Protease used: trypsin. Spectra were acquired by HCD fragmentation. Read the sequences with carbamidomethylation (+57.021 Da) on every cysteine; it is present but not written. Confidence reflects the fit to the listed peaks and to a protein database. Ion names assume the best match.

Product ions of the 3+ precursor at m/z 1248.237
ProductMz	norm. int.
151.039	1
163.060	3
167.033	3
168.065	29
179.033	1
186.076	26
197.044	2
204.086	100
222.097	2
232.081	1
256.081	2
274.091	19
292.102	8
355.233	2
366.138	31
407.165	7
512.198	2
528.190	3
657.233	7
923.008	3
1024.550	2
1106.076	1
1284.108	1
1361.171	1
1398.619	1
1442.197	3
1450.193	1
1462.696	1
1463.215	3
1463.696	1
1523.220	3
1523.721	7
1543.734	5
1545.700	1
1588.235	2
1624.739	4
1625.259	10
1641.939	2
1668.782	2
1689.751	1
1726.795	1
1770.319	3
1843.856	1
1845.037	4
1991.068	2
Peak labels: no assignments
Best candidate: no confident match